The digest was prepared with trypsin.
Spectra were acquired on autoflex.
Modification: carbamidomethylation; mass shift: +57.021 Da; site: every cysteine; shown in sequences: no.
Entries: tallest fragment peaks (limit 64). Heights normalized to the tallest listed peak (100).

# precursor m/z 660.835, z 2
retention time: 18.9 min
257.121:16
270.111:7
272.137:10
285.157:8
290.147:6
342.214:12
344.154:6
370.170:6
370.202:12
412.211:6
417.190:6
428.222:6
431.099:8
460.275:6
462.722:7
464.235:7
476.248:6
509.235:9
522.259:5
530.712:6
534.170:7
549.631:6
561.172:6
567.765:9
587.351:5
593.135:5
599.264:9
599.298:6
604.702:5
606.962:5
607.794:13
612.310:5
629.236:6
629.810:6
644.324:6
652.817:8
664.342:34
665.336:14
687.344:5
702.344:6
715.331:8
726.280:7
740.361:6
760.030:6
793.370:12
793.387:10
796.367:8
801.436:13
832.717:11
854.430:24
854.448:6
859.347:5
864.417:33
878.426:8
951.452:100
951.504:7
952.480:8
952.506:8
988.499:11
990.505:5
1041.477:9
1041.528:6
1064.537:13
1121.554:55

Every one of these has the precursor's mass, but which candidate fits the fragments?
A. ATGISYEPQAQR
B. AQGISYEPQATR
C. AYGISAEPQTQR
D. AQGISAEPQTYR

The peptide is AQGISAEPQTYR (D). Count of matched b and y ions: 0 for A, 6 for B, 0 for C and 8 for D.

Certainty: 99%
Annotation: b3 (257.121) | a4 (342.214) | b4 (370.202) | y5 (664.342) | y6 (793.387) | y7 (864.417) | y8 (951.452) | y9 (1064.537) | y10 (1121.554)